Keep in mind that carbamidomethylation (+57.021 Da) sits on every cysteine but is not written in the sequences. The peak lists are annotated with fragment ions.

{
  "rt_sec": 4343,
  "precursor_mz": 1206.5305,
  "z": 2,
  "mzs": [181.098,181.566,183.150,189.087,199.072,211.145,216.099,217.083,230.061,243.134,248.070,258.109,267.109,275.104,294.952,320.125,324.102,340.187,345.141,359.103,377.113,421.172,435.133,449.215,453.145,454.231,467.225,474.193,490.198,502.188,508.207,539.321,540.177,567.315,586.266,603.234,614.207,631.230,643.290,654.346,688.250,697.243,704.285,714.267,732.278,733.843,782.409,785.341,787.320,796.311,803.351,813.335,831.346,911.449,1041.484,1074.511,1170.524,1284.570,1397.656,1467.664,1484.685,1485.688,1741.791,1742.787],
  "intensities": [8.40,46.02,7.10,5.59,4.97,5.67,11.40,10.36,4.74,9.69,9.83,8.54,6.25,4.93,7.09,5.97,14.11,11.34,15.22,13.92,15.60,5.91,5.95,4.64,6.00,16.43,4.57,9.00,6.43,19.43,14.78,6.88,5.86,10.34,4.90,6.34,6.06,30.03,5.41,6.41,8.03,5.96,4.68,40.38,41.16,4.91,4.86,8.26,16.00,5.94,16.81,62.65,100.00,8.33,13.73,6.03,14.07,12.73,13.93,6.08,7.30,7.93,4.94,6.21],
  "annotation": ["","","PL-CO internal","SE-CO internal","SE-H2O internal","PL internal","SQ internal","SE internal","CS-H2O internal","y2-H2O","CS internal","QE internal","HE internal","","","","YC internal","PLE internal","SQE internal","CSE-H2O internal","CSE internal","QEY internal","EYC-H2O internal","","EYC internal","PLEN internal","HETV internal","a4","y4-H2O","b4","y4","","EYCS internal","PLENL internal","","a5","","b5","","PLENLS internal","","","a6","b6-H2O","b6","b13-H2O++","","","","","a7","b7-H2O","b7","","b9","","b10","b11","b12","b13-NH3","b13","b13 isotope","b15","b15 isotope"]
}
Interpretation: CGFHETVPLENLSQEYCSEI
Confidence: 0.99
Lower-ranked matches: nothing close
PTMs: only the fixed ones; Error: +2.3 ppm; Bonds covered: 11 of 19; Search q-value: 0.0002; Residues the ladder does not order: C1-H4, P8-L9, Q14-E15, C17-I20

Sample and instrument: The sample was obtained from Saccharomyces cerevisiae. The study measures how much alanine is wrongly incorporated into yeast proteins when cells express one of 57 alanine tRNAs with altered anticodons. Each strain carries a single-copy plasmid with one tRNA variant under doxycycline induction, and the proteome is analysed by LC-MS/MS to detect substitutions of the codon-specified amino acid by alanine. Experimental condition: material: cells; medium: medium lacking leucine and uracil. The digestion used trypsin. Spectra were acquired by HCD fragmentation; the instrument was Orbitrap Eclipse.